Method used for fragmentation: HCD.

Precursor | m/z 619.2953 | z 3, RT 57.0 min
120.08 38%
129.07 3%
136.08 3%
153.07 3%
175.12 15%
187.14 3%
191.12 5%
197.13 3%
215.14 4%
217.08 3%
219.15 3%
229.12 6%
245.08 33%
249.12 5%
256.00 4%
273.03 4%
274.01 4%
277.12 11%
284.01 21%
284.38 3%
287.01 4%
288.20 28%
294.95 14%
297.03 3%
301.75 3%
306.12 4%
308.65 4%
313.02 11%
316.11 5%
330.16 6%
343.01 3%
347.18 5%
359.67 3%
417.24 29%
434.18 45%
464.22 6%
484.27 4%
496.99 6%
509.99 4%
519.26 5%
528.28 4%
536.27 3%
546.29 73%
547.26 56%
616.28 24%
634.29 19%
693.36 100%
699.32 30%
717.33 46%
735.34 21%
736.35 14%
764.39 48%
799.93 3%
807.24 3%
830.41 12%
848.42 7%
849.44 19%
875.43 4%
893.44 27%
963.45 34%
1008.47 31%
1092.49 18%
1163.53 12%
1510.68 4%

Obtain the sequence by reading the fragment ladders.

Taking the precursor at m/z 619.2953 with its charge of 3+, we get a neutral mass of 1854.864 Da.

y series (read from the C-terminus; start 19.018, water plus a proton):
y1 175.12: +156.10 = R
y2 288.20: +113.08 = L/I
y3 417.24: +129.04 = E
y4 546.29: +129.05 = E
y5 693.36: +147.07 = F
y6 764.39: +71.03 = A
y7 893.44: +129.05 = E
y8 1008.47: +115.03 = D
Delta (MH+ - last y): 847.40 = a gap, left open

b ions, from the N-terminus, starting at a proton (1.007):
b? 306.12: +305.11 = a gap, left open
b? 434.18: +128.06 = Q
b? 547.26: +113.08 = L/I
b? 634.29: +87.03 = S
b? 735.34: +101.05 = T
b? 848.42: +113.08 = L/I
b? 963.45: +115.03 = D
b? 1092.49: +129.04 = E
b? 1163.53: +71.04 = A

These singly charged ions give only part of the sequence: <305.11>QLSTLDEAFEELR. L is written for L/I.

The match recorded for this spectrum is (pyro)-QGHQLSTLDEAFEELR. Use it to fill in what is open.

305.11 Da is (pyro)-QGH, whose residues add up to 305.112.
The peptide's calculated mass is 1854.875 Da.

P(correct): 99%
Assigned peaks:
Imm-F	120.08
y1	175.12
internal TL-CO	187.14
internal TL-H2O	197.13
internal TL	215.14
internal DE-CO	217.08
internal LD	229.12
internal DE	245.08
internal FE-CO	249.12
internal FE	277.12
y2	288.20
b3	306.12
b6-H2O²⁺	308.65
internal DEA	316.11
internal TLD	330.16
y5²⁺	347.18
y3	417.24
b4	434.18
a5	519.26
y4-H2O	528.28
y4	546.29
b5	547.26
b6-H2O	616.28
b6	634.29
y5	693.36
b7-H2O	717.33
b7	735.34
y6	764.39
b8-H2O	830.41
b8	848.42
y7-H2O	875.43
y7	893.44
b9	963.45
y8	1008.47
b10	1092.49
b11	1163.53